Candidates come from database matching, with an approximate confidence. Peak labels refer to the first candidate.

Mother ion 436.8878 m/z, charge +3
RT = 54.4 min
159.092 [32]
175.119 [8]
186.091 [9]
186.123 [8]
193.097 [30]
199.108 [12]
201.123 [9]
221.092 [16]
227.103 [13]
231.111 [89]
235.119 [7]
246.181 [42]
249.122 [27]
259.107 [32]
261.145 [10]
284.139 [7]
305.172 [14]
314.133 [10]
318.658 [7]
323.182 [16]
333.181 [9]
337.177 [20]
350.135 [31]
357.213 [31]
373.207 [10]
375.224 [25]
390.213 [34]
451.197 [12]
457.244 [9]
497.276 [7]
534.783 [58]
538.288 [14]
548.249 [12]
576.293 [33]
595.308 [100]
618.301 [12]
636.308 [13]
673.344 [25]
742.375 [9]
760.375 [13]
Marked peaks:
390.21 → y3 +GWK
576.29 → y4 +W
673.34 → y5 +P
337.18 → y5 2+
760.38 → y6 +S
186.12 → b2 +GK
323.18 → b3 +H
636.31 → b6 +PES
318.66 → b6 2+
305.17 → b3-H2O
618.30 → b6-H2O
314.13 → internal PES
159.09 → W immonium
Peptide matches:
#1 GKHPESPWGWK [near certain, 99%]
Mass error: +0.4 ppm; Intensity explained: 27%; Bond coverage: 6 of 10; From protein: Large ribosomal subunit protein uL2 (rplB, O66434); Location: 268-278; Taxon: Aquifex aeolicus; Neutral mass: 1307.642 Da; Stretches of unproven order: G1-K2, P4-E5, G9-K11

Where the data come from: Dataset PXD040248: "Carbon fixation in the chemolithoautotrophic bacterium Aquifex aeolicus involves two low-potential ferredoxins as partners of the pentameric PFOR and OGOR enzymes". The sample was taken from Aquifex aeolicus. Sample conditions: strain: VF5; material: cells; medium: SME mineral medium with thiosulfate under H2/CO2; time: late exponential phase; extract: total protein extract (5% SDS), S-Trap digestion. Proteins were digested with trypsin. MS2 spectra: HCD, acquired on Q Exactive.